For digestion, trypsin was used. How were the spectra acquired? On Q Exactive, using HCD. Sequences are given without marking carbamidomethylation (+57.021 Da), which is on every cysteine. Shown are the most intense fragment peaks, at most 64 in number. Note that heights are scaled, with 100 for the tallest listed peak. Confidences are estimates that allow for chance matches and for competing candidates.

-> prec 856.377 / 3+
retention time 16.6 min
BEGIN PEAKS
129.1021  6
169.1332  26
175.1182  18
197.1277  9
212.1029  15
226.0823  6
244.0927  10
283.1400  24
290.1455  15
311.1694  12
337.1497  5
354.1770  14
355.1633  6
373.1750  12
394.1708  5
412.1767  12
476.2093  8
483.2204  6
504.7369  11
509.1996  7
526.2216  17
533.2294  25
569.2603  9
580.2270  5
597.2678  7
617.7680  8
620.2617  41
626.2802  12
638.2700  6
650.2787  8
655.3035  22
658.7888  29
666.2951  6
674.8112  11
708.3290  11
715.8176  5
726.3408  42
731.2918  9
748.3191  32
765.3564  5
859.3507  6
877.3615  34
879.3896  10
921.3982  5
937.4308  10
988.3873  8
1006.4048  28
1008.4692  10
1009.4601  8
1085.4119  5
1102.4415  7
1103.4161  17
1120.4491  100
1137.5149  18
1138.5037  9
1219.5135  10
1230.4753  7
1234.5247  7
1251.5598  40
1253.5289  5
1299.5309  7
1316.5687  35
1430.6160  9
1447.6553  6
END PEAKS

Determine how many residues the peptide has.
It contains 24 residues.

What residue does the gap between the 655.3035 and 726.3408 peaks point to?
They sit 71.0373 apart, and that matches alanine (A) (residue mass 71.0371).

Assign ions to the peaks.
169.13 (int PV-CO); 175.12 (y1); 197.13 (int PV); 212.10 (int PN); 226.08 (int EN-H2O); 244.09 (int EN); 283.14 (int PGQ); 290.15 (y2); 311.17 (int NPV); 354.18 (int PGQA); 355.16 (b3-H2O); 373.18 (b3); 476.21 (y4); 504.74 (b10++); 526.22 (int PNAEN); 533.23 (y5); 569.26 (b11++); 617.77 (b12-NH3++); 620.26 (y6); 626.28 (b12++); 638.27 (b6-NH3); 650.28 (y12-NH3++); 655.30 (b6); 658.79 (y12++); 666.30 (b13-NH3++); 674.81 (b13++); 708.33 (b7-H2O); 715.82 (y13++); 726.34 (b7); 731.29 (y7-NH3); 748.32 (y7); 859.35 (y8-H2O); 877.36 (y8); 921.40 (y17++); 937.43 (b9); 988.39 (y9-H2O); 1006.40 (y9); 1008.47 (b10); 1102.44 (y10-H2O); 1103.42 (y10-NH3); 1120.45 (y10); 1137.51 (b11); 1219.51 (y11); 1234.52 (b12-NH3); 1251.56 (b12); 1299.53 (y12-NH3); 1316.57 (y12); 1430.62 (y13)

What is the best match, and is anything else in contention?
KDEPGQAPNAENPVNEEQSGGEDR
Match confidence: 0.99